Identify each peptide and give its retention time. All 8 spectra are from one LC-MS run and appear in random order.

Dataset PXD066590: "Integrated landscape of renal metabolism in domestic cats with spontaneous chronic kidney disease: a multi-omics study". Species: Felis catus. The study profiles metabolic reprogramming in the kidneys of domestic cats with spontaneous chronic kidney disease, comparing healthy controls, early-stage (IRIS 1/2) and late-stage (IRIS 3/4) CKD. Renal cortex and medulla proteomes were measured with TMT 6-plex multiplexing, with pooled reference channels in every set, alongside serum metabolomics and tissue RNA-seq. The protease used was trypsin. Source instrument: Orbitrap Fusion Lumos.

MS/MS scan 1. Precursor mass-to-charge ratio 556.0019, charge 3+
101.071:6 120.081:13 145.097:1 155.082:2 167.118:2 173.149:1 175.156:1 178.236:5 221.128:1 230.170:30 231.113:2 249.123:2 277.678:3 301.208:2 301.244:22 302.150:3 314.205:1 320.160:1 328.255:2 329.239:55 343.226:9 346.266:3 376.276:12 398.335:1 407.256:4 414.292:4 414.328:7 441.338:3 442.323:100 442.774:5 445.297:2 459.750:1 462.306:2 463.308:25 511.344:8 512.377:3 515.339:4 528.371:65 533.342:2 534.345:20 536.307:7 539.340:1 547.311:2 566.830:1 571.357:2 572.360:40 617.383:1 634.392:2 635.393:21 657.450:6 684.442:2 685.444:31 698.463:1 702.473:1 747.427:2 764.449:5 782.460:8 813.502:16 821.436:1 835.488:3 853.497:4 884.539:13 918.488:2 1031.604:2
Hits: {"[TMT6plex]-AITGIQAFTASK[TMT6plex]": 0.99}
Peak labels:
572.360 → b4
685.444 → b5
230.170 → whole tag
463.308 → y2
635.393 → y4
534.345 → y3
813.502 → b6
120.081 → immonium F
884.539 → b7
376.276 → y1
782.460 → y5
101.071 → immonium Q
657.450 → a5
764.449 → y5-H2O
515.339 → b3
853.497 → y6
414.292 → b2
835.488 → y6-H2O
302.150 → internal AFT-H2O
301.208 → b1
445.297 → y2-H2O
1031.604 → b8
617.383 → y4-H2O
320.160 → internal AFT
Recorded at 112.8 min

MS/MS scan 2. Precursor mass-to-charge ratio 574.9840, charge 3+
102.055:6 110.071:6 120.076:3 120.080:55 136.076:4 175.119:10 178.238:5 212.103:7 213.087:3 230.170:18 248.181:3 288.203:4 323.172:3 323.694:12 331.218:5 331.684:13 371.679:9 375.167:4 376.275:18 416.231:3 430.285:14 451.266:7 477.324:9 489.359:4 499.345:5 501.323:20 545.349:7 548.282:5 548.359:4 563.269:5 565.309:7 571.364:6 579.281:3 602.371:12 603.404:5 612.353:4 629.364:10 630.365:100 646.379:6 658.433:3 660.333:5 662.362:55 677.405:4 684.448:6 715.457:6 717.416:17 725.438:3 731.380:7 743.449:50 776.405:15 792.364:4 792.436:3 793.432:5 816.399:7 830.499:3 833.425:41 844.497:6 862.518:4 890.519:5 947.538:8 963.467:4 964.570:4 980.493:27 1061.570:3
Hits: {"[TMT6plex]-TVAEIFGNPNYLR": 0.99}
Peak labels:
630.365 → b4
120.080 → immonium F
662.362 → y5
743.449 → b5
833.425 → y7
980.493 → y8
501.323 → b3
230.170 → whole tag
776.405 → y6
430.285 → b2
331.684 → y5++
602.371 → a4
175.119 → y1
947.538 → b7
565.309 → y4
451.266 → y3
212.103 → internal NP
816.399 → y7-NH3
102.055 → immonium E
715.457 → a5
890.519 → b6
331.218 → b1
548.282 → y4-NH3
375.167 → internal PNY
963.467 → y8-NH3
612.353 → b4-H2O
136.076 → immonium Y
288.203 → y2
862.518 → a6
725.438 → b5-H2O
323.172 → y5-NH3++
Recorded at 128.9 min

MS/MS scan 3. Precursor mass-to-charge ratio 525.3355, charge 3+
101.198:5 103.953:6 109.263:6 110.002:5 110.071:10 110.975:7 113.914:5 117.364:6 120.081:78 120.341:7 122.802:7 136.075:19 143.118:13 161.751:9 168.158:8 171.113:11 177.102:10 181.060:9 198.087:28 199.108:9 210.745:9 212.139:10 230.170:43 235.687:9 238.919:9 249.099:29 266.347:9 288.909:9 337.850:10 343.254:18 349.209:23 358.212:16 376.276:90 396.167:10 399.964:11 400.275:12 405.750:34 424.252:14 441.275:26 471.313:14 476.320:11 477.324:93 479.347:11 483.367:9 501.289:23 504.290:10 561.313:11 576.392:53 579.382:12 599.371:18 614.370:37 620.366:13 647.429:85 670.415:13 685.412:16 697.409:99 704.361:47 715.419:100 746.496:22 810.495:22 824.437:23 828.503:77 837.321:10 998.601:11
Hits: {"[TMT6plex]-GDVLTIVAVTK[TMT6plex]": 0.99}
Peak labels:
715.419 → b5
697.409 → b5-H2O
477.324 → y2
376.276 → y1
647.429 → y4
828.503 → b6
576.392 → y3
230.170 → whole tag
614.370 → b4
501.289 → b3
746.496 → y5
810.495 → b6-H2O
143.118 → internal VA-CO
171.113 → internal VA
998.601 → b8
Recorded at 131.2 min

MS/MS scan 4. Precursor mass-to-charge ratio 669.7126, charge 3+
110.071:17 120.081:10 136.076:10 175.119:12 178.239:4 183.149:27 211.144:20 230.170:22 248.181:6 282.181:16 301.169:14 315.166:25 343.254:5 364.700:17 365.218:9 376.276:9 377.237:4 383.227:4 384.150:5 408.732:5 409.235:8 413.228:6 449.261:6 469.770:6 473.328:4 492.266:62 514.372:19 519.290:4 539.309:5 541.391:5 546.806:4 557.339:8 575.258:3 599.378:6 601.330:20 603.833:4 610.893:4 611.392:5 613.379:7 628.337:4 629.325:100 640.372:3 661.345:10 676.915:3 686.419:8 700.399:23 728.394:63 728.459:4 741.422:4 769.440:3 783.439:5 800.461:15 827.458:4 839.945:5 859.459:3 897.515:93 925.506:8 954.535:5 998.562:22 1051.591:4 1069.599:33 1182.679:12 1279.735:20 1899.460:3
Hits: {"[TMT6plex]-FDHVPLATPNGDILIR": 0.99}
Peak labels:
629.325 → b3
897.515 → y8
728.394 → b4
492.266 → b2
1069.599 → y10
183.149 → internal PL-CO
315.166 → b3++
700.399 → a4
230.170 → whole tag
998.562 → y9
1279.735 → y12
211.144 → internal PL
601.330 → a3
514.372 → y4
364.700 → b4++
110.071 → immonium H
282.181 → internal PLA
800.461 → y7
1182.679 → y11
175.119 → y1
120.081 → immonium F
686.419 → y6
413.228 → b5++
449.261 → y8++
469.770 → b6++
783.439 → y7-NH3
611.392 → y5-H2O
384.150 → internal PNGD
377.237 → b1
1051.591 → y10-H2O
546.806 → b8-H2O++
383.227 → internal PLAT
640.372 → y12++
Recorded at 123.6 min

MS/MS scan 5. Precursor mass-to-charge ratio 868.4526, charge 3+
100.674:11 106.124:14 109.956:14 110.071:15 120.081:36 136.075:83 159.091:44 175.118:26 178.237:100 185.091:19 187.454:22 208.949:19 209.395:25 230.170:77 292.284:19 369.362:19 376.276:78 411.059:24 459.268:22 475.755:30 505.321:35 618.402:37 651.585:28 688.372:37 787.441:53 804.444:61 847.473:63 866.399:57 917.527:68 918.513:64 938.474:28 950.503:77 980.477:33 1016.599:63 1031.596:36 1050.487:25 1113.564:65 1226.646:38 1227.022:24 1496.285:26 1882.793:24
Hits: {"[TMT6plex]-SIEEVYYLWC[Carbamidomethyl]LAGGDLEK[TMT6plex]": 0.99}
Peak labels:
136.075 → immonium Y
376.276 → y1
230.170 → whole tag
950.503 → b6
1113.564 → b7
918.513 → y7
847.473 → y6
787.441 → b5
159.091 → immonium W
1226.646 → b8
618.402 → y3
688.372 → b4
1031.596 → y8
505.321 → y2
Recorded at 162.8 min

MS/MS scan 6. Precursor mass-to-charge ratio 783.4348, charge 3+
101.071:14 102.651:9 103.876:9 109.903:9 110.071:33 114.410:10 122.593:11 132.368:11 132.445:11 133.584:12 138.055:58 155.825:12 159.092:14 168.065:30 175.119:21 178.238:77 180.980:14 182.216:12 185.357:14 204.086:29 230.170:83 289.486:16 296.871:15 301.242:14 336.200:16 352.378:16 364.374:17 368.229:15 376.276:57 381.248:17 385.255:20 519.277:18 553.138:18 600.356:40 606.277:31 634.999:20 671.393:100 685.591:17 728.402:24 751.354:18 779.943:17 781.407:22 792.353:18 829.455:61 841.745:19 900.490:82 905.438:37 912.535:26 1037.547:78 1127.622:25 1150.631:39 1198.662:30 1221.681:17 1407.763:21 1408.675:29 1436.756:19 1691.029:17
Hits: {"[TMT6plex]-AAVEALQSQALHATSQQPLR": 0.99}
Peak labels:
671.393 → b5
230.170 → whole tag
900.490 → y8
1037.547 → y9
829.455 → y7
600.356 → b4
1150.631 → y10
110.071 → immonium H
1198.662 → b10
912.535 → b7
1127.622 → b9
728.402 → y6
175.119 → y1
385.255 → y3
1436.756 → y13
519.277 → y9++
368.229 → y3-NH3
101.071 → immonium Q
Recorded at 93.2 min

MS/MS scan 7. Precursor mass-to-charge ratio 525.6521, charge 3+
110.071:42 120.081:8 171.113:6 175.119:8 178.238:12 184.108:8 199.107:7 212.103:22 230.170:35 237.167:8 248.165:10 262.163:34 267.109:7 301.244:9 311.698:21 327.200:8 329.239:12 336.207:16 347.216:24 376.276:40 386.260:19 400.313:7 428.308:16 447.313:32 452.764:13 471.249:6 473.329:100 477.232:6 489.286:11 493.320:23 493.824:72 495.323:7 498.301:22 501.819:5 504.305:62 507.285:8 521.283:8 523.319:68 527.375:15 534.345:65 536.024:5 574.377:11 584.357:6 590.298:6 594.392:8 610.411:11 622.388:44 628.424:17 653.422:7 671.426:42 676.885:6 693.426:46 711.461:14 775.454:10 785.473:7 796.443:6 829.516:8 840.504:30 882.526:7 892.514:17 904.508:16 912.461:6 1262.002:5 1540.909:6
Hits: {"[TMT6plex]-GVHVAPNPTPK[TMT6plex]": 0.98}
Peak labels:
473.329 → y2
523.319 → b3
693.426 → b5
622.388 → b4
671.426 → y4
110.071 → immonium H
376.276 → y1
230.170 → whole tag
262.163 → b3++
347.216 → b5++
212.103 → internal PN
311.698 → b4++
386.260 → b2
452.764 → b7++
574.377 → y3
237.167 → y2++
594.392 → a4
184.108 → internal PN-CO
882.526 → y6
199.107 → internal PT
495.323 → a3
785.473 → y5
653.422 → y4-H2O
171.113 → internal VA
Recorded at 24.3 min

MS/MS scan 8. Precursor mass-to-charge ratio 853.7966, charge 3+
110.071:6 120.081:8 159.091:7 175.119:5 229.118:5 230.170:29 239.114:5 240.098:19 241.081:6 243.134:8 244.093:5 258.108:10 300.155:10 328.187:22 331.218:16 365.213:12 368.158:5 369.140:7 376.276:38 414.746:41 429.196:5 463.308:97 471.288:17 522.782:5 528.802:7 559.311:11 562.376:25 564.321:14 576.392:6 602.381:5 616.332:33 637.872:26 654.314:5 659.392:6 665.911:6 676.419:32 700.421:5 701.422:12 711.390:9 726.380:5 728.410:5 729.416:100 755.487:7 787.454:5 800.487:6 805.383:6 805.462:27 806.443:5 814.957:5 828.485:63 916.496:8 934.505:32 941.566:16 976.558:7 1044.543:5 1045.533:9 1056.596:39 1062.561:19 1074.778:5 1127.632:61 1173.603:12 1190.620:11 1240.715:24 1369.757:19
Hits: {"[TMT6plex]-TPMGIVLDALEQQEENVSK[TMT6plex]": 0.99}
Peak labels:
729.416 → b5
463.308 → y2
828.485 → b6
1127.632 → b9
1056.596 → b8
376.276 → y1
616.332 → b4
676.419 → y4
934.505 → y6
230.170 → whole tag
805.462 → y5
562.376 → y3
1240.715 → b10
328.187 → internal VLD
1369.757 → b11
1062.561 → y7
240.098 → internal EQ-H2O
331.218 → b1
941.566 → b7
701.422 → a5
1173.603 → y8-NH3
1190.620 → y8
559.311 → b3
258.108 → internal EQ
300.155 → internal LDA
1045.533 → y7-NH3
916.496 → y6-H2O
243.134 → internal LE
800.487 → a6
659.392 → y4-NH3
522.782 → y7-H2O++
244.093 → internal EN
229.118 → internal LD
1044.543 → y7-H2O
787.454 → y5-H2O
429.196 → internal DALE
Recorded at 156.6 min